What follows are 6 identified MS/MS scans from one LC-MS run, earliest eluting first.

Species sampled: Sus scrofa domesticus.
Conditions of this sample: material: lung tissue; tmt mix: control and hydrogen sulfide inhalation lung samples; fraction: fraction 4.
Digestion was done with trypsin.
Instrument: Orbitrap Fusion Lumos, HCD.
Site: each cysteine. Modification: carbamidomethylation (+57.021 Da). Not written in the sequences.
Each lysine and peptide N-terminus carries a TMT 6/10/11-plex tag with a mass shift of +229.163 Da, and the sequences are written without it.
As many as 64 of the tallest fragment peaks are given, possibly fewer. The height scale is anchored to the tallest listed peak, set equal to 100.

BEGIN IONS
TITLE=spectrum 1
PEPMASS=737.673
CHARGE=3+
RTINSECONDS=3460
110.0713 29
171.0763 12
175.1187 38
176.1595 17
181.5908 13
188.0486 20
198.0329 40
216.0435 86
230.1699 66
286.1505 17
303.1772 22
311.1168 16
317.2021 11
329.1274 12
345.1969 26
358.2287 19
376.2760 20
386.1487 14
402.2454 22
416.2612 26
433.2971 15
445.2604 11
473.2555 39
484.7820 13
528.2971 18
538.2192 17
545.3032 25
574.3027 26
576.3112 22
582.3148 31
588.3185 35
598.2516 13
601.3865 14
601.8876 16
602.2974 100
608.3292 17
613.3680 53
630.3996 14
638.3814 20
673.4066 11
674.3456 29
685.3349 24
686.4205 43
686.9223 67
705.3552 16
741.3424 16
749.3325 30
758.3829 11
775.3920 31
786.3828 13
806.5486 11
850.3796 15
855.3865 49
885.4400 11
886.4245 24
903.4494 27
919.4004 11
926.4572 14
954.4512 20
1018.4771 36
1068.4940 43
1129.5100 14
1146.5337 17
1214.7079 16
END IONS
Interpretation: DQEM[Oxidation]TSQQDQTEELQR 99%
Bond coverage: 14 of 15
What each peak is: y1 (175.1187); intact tag (230.1699); y2-NH3 (286.1505); y2 (303.1772); a1 (317.2021); b1 (345.1969); y3 (416.2612); a2 (445.2604); b2 (473.2555); y4 (545.3032); a3 (574.3027); b3 (602.2974); y5 (674.3456); b4-CH4SO (685.3349); b4 (749.3325); y6 (775.3920); b5-CH4SO (786.3828); b5 (850.3796); y7-H2O (885.4400); y7-NH3 (886.4245); y7 (903.4494); b6-H2O (919.4004); y8 (1018.4771); y9-NH3 (1129.5100); y9 (1146.5337)

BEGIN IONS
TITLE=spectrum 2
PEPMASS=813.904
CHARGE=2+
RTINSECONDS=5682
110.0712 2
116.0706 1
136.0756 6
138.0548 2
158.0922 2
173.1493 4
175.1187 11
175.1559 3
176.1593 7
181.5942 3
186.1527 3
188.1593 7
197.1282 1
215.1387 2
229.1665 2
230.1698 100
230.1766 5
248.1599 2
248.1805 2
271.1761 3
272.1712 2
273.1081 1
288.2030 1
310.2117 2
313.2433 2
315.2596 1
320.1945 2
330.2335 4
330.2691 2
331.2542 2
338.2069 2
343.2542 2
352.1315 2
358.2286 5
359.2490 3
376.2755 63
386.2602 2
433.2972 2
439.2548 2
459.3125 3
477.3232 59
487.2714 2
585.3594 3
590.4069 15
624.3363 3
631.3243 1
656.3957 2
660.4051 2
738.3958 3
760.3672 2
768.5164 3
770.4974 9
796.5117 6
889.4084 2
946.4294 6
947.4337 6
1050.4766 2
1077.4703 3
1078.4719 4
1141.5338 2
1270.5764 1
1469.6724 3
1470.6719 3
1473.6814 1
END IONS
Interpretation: QEGSEEGMYVLR 90%
Bond coverage: 9 of 11
What each peak is: immonium Y (136.0756); y1-NH3 (158.0922); y1 (175.1187); intact tag (230.1698); y2-NH3 (271.1761); y2 (288.2030); a1 (330.2335); b1 (358.2286); b2 (487.2714); b4 (631.3243); y6 (738.3958); b5 (760.3672); b6 (889.4084); b7 (946.4294); b7 isotope (947.4337); b8 (1077.4703)

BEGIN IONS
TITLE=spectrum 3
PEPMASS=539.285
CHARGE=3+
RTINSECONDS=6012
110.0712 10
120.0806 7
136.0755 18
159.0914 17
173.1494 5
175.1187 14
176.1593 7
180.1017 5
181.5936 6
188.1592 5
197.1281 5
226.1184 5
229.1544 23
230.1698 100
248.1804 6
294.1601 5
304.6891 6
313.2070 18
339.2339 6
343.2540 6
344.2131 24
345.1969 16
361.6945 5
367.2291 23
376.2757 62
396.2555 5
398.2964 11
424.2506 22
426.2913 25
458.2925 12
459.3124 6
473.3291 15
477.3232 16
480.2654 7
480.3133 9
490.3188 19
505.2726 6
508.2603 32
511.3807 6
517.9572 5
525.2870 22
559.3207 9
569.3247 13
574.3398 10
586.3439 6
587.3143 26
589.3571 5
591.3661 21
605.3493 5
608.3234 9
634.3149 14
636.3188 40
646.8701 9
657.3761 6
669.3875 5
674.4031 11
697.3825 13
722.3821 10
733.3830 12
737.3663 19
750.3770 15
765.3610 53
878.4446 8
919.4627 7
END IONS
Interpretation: NPQQWVEQTTR 90%
Bond coverage: 7 of 10
Protein's organism: Sus scrofa
What each peak is: immonium W (159.0914); y1 (175.1187); intact tag (230.1698); b1 (344.2131); y4 (505.2726); b3 (569.3247); y5 (634.3149); a4 (669.3875); b4 (697.3825); y6 (733.3830); y7 (919.4627)
Likely also present: DYQELM[Oxidation]NTK, 3+, precursor 539.28. Ions: y1 (376.2757); y2 (477.3232); b2 (508.2603); y3 (591.3661); b3 (636.3188); b4 (765.3610); b5 (878.4446)

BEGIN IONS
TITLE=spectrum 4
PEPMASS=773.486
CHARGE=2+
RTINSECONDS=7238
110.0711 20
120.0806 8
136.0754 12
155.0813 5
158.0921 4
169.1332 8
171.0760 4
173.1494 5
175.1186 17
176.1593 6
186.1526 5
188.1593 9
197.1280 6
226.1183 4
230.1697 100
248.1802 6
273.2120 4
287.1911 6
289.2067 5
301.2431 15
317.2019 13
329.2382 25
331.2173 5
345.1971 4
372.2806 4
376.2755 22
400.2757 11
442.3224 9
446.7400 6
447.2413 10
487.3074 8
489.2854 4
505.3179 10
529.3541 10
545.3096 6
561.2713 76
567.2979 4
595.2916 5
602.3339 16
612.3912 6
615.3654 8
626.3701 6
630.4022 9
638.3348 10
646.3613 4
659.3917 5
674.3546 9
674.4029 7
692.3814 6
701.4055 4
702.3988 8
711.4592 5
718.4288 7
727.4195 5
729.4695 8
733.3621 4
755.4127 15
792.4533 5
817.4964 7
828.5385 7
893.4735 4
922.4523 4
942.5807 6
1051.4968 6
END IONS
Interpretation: VLSTVVNVEK 99%
Bond coverage: 9 of 9
What each peak is: intact tag (230.1697); a1 (301.2431); b1 (329.2382); y1 (376.2755); b2 (442.3224); y2-H2O (487.3074); y2 (505.3179); b3 (529.3541); b4-H2O (612.3912); b4 (630.4022); y4-NH3 (701.4055); b5-H2O (711.4592); y4 (718.4288); b5 (729.4695); y5 (817.4964); b6 (828.5385); b7 (942.5807)

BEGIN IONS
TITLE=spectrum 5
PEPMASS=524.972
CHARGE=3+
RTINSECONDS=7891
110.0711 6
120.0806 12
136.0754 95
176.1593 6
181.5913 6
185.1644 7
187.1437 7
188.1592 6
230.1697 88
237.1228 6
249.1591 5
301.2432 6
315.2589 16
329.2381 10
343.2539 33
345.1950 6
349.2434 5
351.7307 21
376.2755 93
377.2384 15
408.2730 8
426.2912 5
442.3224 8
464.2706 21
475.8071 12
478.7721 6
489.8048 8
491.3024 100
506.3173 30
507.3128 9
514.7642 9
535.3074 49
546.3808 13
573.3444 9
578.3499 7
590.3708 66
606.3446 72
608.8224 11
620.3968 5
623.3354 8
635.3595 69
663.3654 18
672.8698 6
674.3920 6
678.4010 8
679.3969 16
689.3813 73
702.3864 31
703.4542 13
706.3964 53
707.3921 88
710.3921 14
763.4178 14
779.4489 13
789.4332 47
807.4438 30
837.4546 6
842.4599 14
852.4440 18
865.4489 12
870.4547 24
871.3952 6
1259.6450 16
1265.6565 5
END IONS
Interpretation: FSAATYLVDK 99%
Bond coverage: 9 of 9
What each peak is: immonium F (120.0806); immonium Y (136.0754); intact tag (230.1697); a1 (349.2434); y1 (376.2755); b1 (377.2384); b2 (464.2706); y2 (491.3024); a3 (507.3128); b3 (535.3074); y3-NH3 (573.3444); a4 (578.3499); y3 (590.3708); b4 (606.3446); a5 (679.3969); b5-H2O (689.3813); y4 (703.4542); b5 (707.3921); a6 (842.4599); b6-H2O (852.4440); b6 (870.4547)

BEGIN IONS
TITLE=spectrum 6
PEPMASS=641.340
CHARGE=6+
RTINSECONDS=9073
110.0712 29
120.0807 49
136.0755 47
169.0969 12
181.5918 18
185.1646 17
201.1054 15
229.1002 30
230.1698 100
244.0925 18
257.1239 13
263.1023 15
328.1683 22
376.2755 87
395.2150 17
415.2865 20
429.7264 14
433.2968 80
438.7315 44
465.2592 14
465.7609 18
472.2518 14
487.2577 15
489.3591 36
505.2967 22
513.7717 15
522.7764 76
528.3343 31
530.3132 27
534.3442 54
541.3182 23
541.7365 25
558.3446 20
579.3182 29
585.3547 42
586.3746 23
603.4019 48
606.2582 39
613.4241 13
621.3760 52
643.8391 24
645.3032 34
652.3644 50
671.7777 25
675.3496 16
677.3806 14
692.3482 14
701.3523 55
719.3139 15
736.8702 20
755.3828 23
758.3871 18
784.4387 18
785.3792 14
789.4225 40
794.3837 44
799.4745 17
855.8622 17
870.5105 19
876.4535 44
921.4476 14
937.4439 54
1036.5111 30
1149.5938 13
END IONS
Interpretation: FGAFHSPALEDADFDGKPMVLVAGQYSTGK 99%
Bond coverage: 17 of 29
What each peak is: immonium H (110.0712); immonium F (120.0807); immonium Y (136.0755); int. PA (169.0969); int. PM-CO (201.1054); int. PM (229.1002); intact tag (230.1698); int. AGQ (257.1239); int. DF (263.1023); int. PMV (328.1683); y1 (376.2755); b5++ (395.2150); y2-H2O (415.2865); b6-H2O++ (429.7264); y2 (433.2968); b6++ (438.7315); b7++ (487.2577); b3 (505.2967); b8-H2O++ (513.7717); b8++ (522.7764); int. DGK (530.3132); y3 (534.3442); b9++ (579.3182); y4 (621.3760); b10++ (643.8391); b4 (652.3644); int. FDGK (677.3806); b11-H2O++ (692.3482); b11++ (701.3523); b12++ (736.8702); b17+++ (755.3828); y5 (784.4387); b13-H2O++ (785.3792); b5 (789.4225); b13++ (794.3837); b6 (876.4535)